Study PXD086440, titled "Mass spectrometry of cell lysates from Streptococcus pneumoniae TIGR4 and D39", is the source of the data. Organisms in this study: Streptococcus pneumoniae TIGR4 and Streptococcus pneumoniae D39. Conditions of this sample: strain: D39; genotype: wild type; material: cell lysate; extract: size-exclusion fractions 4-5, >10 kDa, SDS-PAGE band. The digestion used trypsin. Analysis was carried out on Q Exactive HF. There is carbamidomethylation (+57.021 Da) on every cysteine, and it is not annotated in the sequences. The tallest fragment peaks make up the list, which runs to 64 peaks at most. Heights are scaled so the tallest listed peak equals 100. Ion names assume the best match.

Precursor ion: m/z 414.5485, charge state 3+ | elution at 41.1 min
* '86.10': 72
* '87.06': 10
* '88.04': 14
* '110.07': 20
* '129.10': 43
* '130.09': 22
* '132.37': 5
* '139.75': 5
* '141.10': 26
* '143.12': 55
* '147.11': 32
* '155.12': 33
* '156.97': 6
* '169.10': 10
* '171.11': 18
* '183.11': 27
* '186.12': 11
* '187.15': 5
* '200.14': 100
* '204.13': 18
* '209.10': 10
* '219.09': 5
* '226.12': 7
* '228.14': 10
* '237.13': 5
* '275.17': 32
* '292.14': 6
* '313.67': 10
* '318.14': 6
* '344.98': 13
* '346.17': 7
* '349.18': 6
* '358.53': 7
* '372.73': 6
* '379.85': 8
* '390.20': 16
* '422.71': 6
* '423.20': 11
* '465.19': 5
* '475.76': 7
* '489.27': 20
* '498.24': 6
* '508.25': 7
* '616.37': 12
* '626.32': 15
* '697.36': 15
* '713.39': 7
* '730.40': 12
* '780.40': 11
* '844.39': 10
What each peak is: imm. L/I 86.10, a1 87.06, imm. D 88.04, imm. H 110.07, y1-H2O 129.10, y1-NH3 130.09, IG-CO internal 143.12, y1 147.11, IG internal 171.11, y2-H2O 186.12, a2 200.14, y2 204.13, AH internal 209.10, b2 228.14, HV internal 237.13, y3 275.17, y6²⁺ 313.67, y7²⁺ 349.18, y4 390.20, y8²⁺ 422.71, AHVD internal 423.20, y5 489.27, y6 626.32, y7 697.36, y8-CH4SO 780.40, y8 844.39
Possible identities:
- NIGIM(+15.99)AHVDAGK, 0.99
Mods: oxidation on M5
Elemental formula: C52H88N16O17S
Monoisotopic mass: 1240.6234 Da
Mass error: +0.2 ppm
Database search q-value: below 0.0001
From protein: Elongation factor G (fusA, Q04MH7)
Residues: 12-23
Measured neutral mass: 1240.624 Da